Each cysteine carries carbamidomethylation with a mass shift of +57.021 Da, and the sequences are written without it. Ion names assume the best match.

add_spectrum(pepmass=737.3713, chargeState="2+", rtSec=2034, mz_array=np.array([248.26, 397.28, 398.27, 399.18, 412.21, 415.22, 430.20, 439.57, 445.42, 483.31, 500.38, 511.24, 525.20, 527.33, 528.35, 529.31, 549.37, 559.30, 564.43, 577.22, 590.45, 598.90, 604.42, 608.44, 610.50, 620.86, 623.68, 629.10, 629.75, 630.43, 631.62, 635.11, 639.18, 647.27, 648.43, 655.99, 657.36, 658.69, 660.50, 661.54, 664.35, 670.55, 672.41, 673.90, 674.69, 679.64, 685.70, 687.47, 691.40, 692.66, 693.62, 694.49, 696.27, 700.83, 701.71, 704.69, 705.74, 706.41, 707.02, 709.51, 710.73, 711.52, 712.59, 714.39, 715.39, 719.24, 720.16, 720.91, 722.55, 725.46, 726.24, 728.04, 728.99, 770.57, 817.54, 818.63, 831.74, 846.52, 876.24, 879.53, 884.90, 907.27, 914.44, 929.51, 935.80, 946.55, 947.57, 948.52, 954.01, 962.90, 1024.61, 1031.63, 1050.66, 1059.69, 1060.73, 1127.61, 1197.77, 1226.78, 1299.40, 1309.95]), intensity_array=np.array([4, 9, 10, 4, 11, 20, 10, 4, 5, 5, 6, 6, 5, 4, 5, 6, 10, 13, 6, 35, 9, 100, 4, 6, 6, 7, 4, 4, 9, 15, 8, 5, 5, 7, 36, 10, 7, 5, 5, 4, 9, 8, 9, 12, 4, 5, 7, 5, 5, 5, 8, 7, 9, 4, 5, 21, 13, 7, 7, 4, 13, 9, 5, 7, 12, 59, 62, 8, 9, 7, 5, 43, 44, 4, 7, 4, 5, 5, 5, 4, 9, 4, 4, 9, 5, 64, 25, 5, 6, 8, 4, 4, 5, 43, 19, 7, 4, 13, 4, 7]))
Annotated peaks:
ion	m/z
y2 +TK	248.26
y5 +NEV	590.45
y6 +N	704.69
y7 +L	817.54
y8 +E	946.55
y9 +I	1059.69
y10++ +H	598.90
b3 +YNH	415.22
b4 +I	528.35
b5 +E	657.36
b6 +L	770.57
b9 +NNE	1127.61
b10 +V	1226.78
y6-NH3	687.47
y8-NH3	929.51
b3-H2O	397.28
b3-NH3	398.27
b4-NH3	511.24
a4	500.38
precursor-H2O++	728.04
y7 iso1	818.63
y8 iso1	947.57
y9 iso1	1060.73
ID: YNHIELNNEVTK (99%)
Modifications: none | Chemical formula: C64H100N18O22 | Calculated monoisotopic mass: 1472.7260 Da | Mass error: +1.4 ppm | Cleavages seen: 8 of 11 | Protein's organism: Staphylococcus aureus | Precursor neutral mass: 1472.728 Da | Order not fixed by the main ion series: Y1-N2, N8-E9, T11-K12

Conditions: Material from Staphylococcus aureus subsp. aureus str. Newman was analysed. Conditions of this sample: strain: Newman; material: cells; medium: chemically defined medium without methionine; treatment: methionine addition after methionine deprivation; dose: 10 mM methionine; time: 60 min after methionine addition; method: Orbitrap Elite, label-free. Digestion: trypsin. These are CID spectra. The fragment scans are low resolution (about ±0.5 m/z).